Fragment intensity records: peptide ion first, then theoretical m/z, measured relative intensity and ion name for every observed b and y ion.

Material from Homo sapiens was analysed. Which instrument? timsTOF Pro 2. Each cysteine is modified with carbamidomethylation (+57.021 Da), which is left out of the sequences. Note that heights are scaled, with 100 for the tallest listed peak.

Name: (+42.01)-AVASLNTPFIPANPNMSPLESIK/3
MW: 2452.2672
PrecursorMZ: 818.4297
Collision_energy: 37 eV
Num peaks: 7
371.19 99 b4
484.28 60 b5
598.32 70 b6
699.36 100 y13^2+
928.48 41 y17^2+
985.51 80 y18^2+
1042.05 84 y19^2+

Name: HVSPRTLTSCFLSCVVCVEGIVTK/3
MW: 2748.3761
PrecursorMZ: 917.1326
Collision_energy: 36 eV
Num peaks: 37
237.13 55 b2
248.16 43 y2
324.17 48 b3
347.23 41 y3
396.23 46 b7^2+
453.24 61 y8^2+
460.31 49 y4
517.33 35 y5
570.28 42 b10^2+
632.33 51 y11^2+
643.82 72 b11^2+
646.38 100 y6
700.36 57 b12^2+
732.38 27 y13^2+
743.88 47 b13^2+
745.45 26 y7
823.89 35 b14^2+
873.43 52 b15^2+
905.48 29 y8
922.96 63 b16^2+
979.53 52 b9
1002.98 28 b17^2+
1004.54 47 y9
1052.51 25 b18^2+
1103.61 15 y10
1117.03 62 b19^2+
1202.08 17 b21^2+
1213.62 48 y21^2+
1251.62 21 b22^2+
1257.13 38 y22^2+
1263.64 29 y11
1302.14 30 b23^2+
1306.67 37 y23^2+
1350.68 24 y12
1399.72 24 b12
1463.76 14 y13
1486.75 27 b13

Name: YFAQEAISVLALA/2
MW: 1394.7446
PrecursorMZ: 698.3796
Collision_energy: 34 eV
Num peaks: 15
203.14 58 y2
274.18 100 y3
311.14 74 b2
382.18 48 b3
387.26 32 y4
510.23 90 b4
573.36 36 y6
639.28 27 b5
710.31 48 b6
757.48 73 y8
823.40 69 b7
910.43 8 b8
1009.50 61 b9
1122.58 59 b10
1193.62 53 b11